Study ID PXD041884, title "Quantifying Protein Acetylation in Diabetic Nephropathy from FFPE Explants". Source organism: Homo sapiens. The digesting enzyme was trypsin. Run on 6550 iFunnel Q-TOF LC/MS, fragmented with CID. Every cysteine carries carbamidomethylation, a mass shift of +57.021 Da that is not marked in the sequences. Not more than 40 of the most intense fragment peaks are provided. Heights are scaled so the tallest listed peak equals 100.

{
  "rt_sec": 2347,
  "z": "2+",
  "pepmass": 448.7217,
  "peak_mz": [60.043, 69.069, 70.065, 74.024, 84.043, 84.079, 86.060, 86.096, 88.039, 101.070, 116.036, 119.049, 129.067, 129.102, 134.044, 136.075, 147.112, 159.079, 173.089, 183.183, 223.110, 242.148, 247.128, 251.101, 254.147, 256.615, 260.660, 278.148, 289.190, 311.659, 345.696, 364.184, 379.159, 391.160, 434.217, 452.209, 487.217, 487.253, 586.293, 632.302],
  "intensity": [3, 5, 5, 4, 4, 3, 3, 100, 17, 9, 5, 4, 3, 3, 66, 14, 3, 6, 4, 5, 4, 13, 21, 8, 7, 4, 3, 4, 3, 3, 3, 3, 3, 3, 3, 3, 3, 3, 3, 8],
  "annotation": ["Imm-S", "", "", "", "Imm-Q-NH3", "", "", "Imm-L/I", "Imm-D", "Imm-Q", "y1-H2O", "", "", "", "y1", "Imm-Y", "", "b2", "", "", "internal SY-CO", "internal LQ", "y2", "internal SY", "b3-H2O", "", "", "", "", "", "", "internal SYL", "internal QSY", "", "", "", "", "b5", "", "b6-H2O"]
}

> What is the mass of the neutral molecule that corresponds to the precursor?
895.429 Da; that is (m/z − 1.00728) times 2.

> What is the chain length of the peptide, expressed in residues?
8 residues in total.

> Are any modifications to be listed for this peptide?
No.

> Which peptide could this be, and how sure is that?
  GTLQSYLD, probability 0.98

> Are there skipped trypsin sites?
Zero missed sites.

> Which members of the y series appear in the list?
y1 and y2.